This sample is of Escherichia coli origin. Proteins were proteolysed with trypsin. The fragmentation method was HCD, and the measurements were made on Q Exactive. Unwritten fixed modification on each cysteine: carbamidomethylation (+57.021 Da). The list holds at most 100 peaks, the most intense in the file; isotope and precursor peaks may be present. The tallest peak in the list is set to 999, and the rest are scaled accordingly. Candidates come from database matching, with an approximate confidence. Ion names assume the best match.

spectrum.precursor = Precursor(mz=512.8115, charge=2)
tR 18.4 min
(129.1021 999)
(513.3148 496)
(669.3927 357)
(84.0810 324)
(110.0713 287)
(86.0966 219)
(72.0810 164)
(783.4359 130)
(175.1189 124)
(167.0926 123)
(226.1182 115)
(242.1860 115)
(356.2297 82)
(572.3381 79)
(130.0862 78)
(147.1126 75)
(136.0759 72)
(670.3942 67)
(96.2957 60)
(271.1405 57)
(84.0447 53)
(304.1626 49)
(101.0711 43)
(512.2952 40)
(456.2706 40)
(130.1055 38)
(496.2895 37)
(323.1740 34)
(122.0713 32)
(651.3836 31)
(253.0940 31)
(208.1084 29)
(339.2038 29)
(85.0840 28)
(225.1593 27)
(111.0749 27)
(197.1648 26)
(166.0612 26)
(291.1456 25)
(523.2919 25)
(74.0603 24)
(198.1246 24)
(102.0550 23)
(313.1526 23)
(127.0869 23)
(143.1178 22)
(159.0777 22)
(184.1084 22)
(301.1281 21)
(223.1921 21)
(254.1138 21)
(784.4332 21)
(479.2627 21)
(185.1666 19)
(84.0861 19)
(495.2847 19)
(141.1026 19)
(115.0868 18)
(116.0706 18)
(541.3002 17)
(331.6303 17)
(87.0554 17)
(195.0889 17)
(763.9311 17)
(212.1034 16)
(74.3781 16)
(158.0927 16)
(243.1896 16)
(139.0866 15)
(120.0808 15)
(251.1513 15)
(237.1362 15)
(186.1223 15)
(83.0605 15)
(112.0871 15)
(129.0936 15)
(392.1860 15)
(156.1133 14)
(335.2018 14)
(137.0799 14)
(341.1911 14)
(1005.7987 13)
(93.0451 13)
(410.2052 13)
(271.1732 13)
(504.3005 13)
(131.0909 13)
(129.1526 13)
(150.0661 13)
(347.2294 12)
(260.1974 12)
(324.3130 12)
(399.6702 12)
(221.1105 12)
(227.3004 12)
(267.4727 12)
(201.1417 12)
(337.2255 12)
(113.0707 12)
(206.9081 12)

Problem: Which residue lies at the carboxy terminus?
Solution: Lysine, i.e. K.

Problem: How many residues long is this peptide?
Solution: Its length is 9 residues.

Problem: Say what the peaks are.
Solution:
y(1) 147.1126
y(2) 260.1974
y(3) 347.2294
y(5) 572.3381
y(6) 669.3927
y(6)++ 335.2018
y(7) 783.4359
y(8)++ 456.2706
b(2) 242.1860
b(3) 356.2297
y(1)-H2O 129.1021
y(1)-NH3 130.0862
y(6)-H2O 651.3836
b(2)-NH3 225.1593
b(3)-NH3 339.2038
precursor-NH3++ 504.3005
internal-PQS 313.1526
internal-PPQ 323.1740
internal-PPQS 410.2052
internal-PPQSL 523.2919
imm. Q-NH3 84.0447
imm. K-NH3 84.0810
imm. L/I 86.0966
imm. N 87.0554
imm. Q 101.0711
imm. K-NH3 isotope 85.0840
y(1)-H2O isotope 130.1055
y(1)-NH3 isotope 131.0909
b(2) isotope 243.1896
y(6) isotope 670.3942
y(7) isotope 784.4332

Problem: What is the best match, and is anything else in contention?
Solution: LKNPPQSLK
Estimated confidence: very strong, 99%
Could also be: none in contention